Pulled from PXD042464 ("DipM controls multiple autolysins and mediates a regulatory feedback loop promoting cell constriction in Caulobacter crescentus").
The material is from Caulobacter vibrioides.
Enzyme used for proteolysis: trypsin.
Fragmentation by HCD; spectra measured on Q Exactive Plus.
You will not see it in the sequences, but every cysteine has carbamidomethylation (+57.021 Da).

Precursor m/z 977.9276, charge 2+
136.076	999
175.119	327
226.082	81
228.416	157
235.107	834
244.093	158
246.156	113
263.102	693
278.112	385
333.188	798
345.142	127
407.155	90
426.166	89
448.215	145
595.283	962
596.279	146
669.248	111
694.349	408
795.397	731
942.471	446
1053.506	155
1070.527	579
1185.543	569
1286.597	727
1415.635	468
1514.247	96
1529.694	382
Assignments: 175.119: y1 +R, 246.156: y2 +A, 333.188: y3 +S, 448.215: y4 +D, 595.283: y5 +F, 694.349: y6 +V, 795.397: y7 +T, 942.471: y8 +F, 1070.527: y9 +Q, 1185.543: y10 +D, 1286.597: y11 +T, 1415.635: y12 +E, 1529.694: y13 +N, 263.102: b2 +DF, 426.166: b3 +Y, 669.248: b5 +NE, 1053.506: y9-NH3, 235.107: a2, 226.082: NE-H2O internal, 244.093: NE internal, 278.112: YN internal, 345.142: NET internal, 407.155: YNE internal, 136.076: Imm-Y
Peptide: DFYNETDQFTVFDSAR
Posterior probability: 0.99
Elemental formula: C87H119N21O31; Error: +1.3 ppm; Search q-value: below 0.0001